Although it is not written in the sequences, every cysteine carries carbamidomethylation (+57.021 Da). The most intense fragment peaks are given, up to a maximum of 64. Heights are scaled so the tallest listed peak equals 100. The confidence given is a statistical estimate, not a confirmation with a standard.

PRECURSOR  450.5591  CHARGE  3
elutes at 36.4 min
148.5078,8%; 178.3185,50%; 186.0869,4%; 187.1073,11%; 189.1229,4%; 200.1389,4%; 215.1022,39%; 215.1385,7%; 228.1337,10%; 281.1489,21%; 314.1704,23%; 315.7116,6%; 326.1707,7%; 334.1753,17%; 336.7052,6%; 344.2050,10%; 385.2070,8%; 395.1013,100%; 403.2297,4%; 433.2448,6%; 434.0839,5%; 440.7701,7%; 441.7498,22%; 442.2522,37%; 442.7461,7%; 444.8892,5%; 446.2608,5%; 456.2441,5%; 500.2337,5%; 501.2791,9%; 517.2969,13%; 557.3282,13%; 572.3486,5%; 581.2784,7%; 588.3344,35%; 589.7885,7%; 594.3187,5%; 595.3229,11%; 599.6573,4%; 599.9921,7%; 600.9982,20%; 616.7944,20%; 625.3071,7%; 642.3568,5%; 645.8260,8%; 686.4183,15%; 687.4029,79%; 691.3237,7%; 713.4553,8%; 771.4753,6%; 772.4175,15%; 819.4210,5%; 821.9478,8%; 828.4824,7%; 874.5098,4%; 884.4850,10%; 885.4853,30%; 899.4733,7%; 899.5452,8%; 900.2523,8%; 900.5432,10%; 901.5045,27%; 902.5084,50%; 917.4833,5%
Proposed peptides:
* ATDEKEKDLMAV, probability 0.90
Mods: none | Calculated monoisotopic mass: 1348.6544 Da | Intensity explained: 7% | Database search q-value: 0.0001
Labelled peaks: 189.1229 -> y2+, 433.2448 -> y4+, 581.2784 -> b10++, 589.7885 -> c10++, 616.7944 -> b11++, 625.3071 -> c11++, 691.3237 -> c6+, 819.4210 -> c7+, 917.4833 -> z8+

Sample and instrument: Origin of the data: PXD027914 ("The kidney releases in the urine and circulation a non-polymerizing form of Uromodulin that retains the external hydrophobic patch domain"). Experimental condition: organism: Homo sapiens; method: Orbitrap Fusion Lumos, trypsin digest, EThcD. Cleaved with trypsin. Fragmentation was done with EThcD.